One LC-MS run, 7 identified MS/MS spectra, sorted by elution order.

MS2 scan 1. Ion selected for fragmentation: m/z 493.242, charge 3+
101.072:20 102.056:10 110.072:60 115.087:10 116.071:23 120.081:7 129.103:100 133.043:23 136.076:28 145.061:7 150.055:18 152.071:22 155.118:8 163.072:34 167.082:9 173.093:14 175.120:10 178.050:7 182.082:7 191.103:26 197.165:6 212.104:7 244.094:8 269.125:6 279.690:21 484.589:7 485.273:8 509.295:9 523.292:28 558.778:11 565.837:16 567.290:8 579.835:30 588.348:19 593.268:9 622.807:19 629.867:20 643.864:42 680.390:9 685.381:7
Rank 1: KLDQVTC(cam)RDQASG, fairly confident, 90%
Modifications: carbamidomethylation on C7
Ions assigned:
- y2, 163.072
- immonium C(cam), 133.043
- immonium Q, 101.072
- b10²⁺, 622.807
- b9²⁺, 558.778
- b4, 485.273
- y2-H2O, 145.061

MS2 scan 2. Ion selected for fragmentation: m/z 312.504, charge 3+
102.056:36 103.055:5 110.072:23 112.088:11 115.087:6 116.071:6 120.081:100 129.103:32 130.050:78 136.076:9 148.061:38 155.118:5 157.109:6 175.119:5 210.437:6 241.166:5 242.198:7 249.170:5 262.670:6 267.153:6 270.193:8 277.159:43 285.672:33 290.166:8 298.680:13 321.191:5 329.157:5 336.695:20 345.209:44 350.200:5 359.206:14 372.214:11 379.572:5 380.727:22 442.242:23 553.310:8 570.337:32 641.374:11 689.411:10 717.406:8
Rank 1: KLRGDFAE, fairly confident, 90%
Modifications: none
Ions assigned:
- immonium F, 120.081
- y1-H2O, 130.050
- b5-NH3²⁺, 277.159
- y1, 148.061
- immonium E, 102.056
- b5²⁺, 285.672
- b5, 570.337
- int(LRGD), 442.242
- b6²⁺, 359.206
- immonium R-NH3, 112.088
- a6, 689.411
- int(LR), 270.193
- b6, 717.406
- b5-NH3, 553.310
- int(LR-CO), 242.198
- int(RGD), 329.157
- b6-H2O²⁺, 350.200

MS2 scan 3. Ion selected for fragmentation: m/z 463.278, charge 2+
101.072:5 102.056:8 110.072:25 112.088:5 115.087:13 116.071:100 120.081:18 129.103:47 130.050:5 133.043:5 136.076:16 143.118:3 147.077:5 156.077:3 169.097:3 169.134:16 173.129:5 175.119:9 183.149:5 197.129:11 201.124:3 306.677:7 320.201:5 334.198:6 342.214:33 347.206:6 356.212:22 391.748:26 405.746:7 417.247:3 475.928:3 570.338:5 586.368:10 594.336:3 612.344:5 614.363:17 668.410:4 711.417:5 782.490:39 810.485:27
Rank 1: KRETVPVP, fairly confident, 85%; alternatively anything else, doubtful, 15%
Modifications: none
Ions assigned:
- y1, 116.071
- a7, 782.490
- b7, 810.485
- b6²⁺, 356.212
- b5, 614.363
- y2-H2O, 197.129
- a5, 586.368
- immonium E, 102.056
- b7²⁺, 405.746
- b6-H2O²⁺, 347.206
- immonium R-NH3, 112.088
- b6, 711.417

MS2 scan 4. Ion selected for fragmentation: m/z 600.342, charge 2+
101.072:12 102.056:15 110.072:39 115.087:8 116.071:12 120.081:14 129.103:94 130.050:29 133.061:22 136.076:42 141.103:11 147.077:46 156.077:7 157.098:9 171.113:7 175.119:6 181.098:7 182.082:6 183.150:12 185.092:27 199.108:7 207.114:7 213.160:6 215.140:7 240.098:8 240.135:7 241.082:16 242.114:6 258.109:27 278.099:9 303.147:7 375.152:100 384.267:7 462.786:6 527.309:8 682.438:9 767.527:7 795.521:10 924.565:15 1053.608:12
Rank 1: KQRIGVLEEQ, fairly confident, 90%
Modifications: none
Ions assigned:
- y1, 147.077
- y1-NH3, 130.050
- y2-H2O, 258.109
- b8, 924.565
- immonium E, 102.056
- immonium Q, 101.072
- b9, 1053.608
- b7, 795.521
- b6, 682.438
- b9²⁺, 527.309
- b2-NH3, 240.135
- a7, 767.527
- b8²⁺, 462.786

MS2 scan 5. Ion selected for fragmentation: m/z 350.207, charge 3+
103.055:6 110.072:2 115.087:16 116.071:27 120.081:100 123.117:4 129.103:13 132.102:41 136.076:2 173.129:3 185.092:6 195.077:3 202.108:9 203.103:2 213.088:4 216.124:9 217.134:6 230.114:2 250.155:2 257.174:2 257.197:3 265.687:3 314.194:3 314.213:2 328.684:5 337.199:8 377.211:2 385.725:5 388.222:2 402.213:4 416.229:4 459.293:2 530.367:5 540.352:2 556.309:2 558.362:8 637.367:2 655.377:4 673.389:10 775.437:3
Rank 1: KKTTVDPFL, confident, 99%
Modifications: none
Ions assigned:
- immonium F, 120.081
- y1, 132.102
- b2²⁺, 129.103
- b6, 673.389
- b6²⁺, 337.199
- b5, 558.362
- int(DP-CO), 185.092
- a5, 530.367
- b6-NH3²⁺, 328.684
- b7²⁺, 385.725
- b6-H2O, 655.377
- int(DP), 213.088
- b2, 257.197
- b5-H2O, 540.352
- b4, 459.293
- int(TT), 203.103
- b7-NH3²⁺, 377.211

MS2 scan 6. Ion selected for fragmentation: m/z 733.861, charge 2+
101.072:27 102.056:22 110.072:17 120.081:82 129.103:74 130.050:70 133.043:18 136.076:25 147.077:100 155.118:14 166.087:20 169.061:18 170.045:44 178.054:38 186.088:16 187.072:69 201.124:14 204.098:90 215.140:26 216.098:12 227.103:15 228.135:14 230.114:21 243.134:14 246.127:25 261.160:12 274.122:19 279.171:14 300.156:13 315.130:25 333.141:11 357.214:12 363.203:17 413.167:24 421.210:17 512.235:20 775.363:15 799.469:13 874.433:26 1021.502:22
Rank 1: KYAPEGEVFLEGQ, confident, 99%
Modifications: none
Ions assigned:
- y1, 147.077
- y2, 204.098
- immonium F, 120.081
- y1-NH3, 130.050
- y2-NH3, 187.072
- immonium Q, 101.072
- b8, 874.433
- int(LE-CO), 215.140
- y3-H2O, 315.130
- immonium Y, 136.076
- int(PEGE), 413.167
- b9, 1021.502
- immonium E, 102.056
- int(PEGEV), 512.235
- b3, 363.203
- y2-H2O, 186.088
- b7, 775.363
- int(PE), 227.103
- int(LE), 243.134
- int(LEG), 300.156
- int(FL), 261.160
- y3, 333.141

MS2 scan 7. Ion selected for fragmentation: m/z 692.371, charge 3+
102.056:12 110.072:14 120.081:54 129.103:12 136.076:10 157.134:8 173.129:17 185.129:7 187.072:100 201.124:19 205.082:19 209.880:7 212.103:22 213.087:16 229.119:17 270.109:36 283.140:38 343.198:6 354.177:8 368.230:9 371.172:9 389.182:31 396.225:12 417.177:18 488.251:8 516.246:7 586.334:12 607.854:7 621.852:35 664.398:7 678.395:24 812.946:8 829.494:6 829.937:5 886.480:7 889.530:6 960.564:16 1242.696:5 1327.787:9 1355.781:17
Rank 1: KQRYSILAPNAIPDGFVEG, fairly confident, 90%
Modifications: none
Ions assigned:
- y2-H2O, 187.072
- immonium F, 120.081
- int(APN), 283.140
- int(PDG), 270.109
- b11²⁺, 621.852
- b12²⁺, 678.395
- int(PN), 212.103
- int(SI), 201.124
- y2, 205.082
- int(PDGF), 417.177
- int(VE), 229.119
- int(SI-CO), 173.129
- b12, 1355.781
- int(PD), 213.087
- b8, 960.564
- b10²⁺, 586.334
- int(LAPN), 396.225
- immonium E, 102.056
- immonium Y, 136.076
- a12, 1327.787
- int(LA-CO), 157.134
- int(APNA), 354.177
- b15²⁺, 812.946
- int(LA), 185.129
- b16²⁺, 886.480
- int(PDGFV), 516.246
- b7, 889.530
- b11, 1242.696

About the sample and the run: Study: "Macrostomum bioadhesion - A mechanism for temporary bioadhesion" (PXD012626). Sample: Macrostomum lignano. Sample details: strain: DV1; material: tail tissue; extract: deglycosylated. Proteolysis was carried out with Lys-N. Instrument and fragmentation method: Q Exactive, HCD.